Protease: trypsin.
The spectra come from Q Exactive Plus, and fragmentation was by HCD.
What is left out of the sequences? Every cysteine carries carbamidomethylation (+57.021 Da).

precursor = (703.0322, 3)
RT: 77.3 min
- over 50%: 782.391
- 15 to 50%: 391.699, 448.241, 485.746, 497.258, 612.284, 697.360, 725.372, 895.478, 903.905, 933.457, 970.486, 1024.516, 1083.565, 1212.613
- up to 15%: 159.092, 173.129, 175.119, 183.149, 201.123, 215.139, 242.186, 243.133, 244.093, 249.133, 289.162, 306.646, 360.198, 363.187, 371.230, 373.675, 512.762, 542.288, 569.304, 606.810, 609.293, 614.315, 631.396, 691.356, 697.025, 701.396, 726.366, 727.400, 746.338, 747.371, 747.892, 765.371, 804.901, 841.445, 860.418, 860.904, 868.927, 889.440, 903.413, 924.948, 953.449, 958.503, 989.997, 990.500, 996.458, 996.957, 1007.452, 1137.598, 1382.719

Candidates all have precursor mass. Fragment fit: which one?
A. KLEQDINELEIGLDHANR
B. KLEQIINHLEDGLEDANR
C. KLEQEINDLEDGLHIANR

A, peptide KLEQDINELEIGLDHANR. Number of matched b and y ions: 33 for A, 9 for B and 21 for C.

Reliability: 99%
Marked peaks:
y7	782.39
b8	970.49
b10	1212.61
y8	895.48
y8++	448.24
prec-NH3+++	697.36
y4	497.26
y7++	391.70
y5	612.28
y9	1024.52
b8++	485.75
y6	725.37
b9	1083.57
y16++	933.46
y1	175.12
b6	727.40
y17++ isotope	990.50
b7	841.45
y4++	249.13
prec-H2O+++	697.03
y3	360.20
b8-NH3	953.45
b10++	606.81
y17++	990.00
internal LE	243.13
internal LE-CO	215.14
b5	614.32
internal QD	244.09
y15-NH3++	860.42
b2	242.19
b9++	542.29
y14++	804.90
b3	371.23
y9++	512.76
y15++	868.93
y10	1137.60
y5++	306.65
y10++	569.30
y7-NH3	765.37
b12	1382.72
y2	289.16
y16-NH3++	924.95
y6++	363.19